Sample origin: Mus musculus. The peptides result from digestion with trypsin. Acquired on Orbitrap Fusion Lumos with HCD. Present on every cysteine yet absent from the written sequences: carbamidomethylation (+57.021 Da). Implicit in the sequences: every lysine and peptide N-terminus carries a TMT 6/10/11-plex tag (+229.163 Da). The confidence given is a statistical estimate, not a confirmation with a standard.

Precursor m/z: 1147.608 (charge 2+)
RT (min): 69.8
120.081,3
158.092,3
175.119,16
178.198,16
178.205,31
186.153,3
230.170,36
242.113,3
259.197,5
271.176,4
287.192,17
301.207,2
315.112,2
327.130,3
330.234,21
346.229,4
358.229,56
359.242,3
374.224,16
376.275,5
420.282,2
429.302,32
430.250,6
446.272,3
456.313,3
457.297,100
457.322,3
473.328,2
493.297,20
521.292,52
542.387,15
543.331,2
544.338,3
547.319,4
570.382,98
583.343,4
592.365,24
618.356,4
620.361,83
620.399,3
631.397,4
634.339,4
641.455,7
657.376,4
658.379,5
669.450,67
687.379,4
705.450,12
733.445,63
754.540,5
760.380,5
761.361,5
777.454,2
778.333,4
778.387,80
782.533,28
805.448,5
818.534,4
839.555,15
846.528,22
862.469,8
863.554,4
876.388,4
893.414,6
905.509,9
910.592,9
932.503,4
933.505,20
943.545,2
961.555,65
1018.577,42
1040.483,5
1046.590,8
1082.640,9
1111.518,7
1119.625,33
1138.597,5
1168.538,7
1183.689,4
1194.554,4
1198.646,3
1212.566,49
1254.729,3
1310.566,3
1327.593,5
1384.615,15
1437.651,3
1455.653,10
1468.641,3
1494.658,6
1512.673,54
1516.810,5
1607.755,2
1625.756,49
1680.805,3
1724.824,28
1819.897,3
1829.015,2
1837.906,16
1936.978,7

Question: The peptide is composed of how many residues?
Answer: The peptide is 21 residues long.

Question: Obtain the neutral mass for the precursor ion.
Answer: 2293.201 Da, obtained as 2 × (m/z − 1.00728).

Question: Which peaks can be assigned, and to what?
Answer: [(120.081, "immonium F"), (158.092, "y1-NH3"), (175.119, "y1"), (230.170, "tag ion"), (259.197, "a1"), (271.176, "y2-NH3"), (287.192, "b1"), (330.234, "a2"), (358.229, "b2"), (359.242, "y3"), (429.302, "a3"), (446.272, "y4"), (457.297, "b3"), (542.387, "a4"), (547.319, "y5"), (570.382, "b4"), (618.356, "y6"), (641.455, "a5"), (669.450, "b5"), (754.540, "a6"), (760.380, "y7-H2O"), (761.361, "y7-NH3"), (778.387, "y7"), (782.533, "b6"), (839.555, "b7"), (876.388, "y8-NH3"), (893.414, "y8"), (910.592, "b8"), (1040.483, "y9"), (1082.640, "b10"), (1111.518, "y10"), (1138.597, "precursor-H2O++"), (1183.689, "b11"), (1194.554, "y11-H2O"), (1212.566, "y11"), (1254.729, "b12"), (1310.566, "y12-NH3"), (1327.593, "y12"), (1384.615, "y13"), (1437.651, "y14-H2O"), (1455.653, "y14"), (1494.658, "y15-H2O"), (1512.673, "y15"), (1516.810, "b14"), (1607.755, "y16-H2O"), (1625.756, "y16"), (1724.824, "y17"), (1819.897, "y18-H2O"), (1837.906, "y18"), (1936.978, "y19")]

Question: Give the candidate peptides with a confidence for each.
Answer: GAVIVLGAGDTAFDCATSALR (99%)

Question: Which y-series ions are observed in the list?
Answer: y1, y3, y4, y5, y6, y7, y8, y9, y10, y11, y12, y13, y14, y15, y16, y17, y18 and y19.

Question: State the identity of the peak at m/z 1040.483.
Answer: Peak m/z 1040.483 -> y9: the last 9 residues (FDCATSALR), charge 1+.

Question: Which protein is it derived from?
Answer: Dihydropyrimidine dehydrogenase [NADP(+)] (Dpyd, Q8CHR6), residues 333 to 353.

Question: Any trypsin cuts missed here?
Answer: There are none.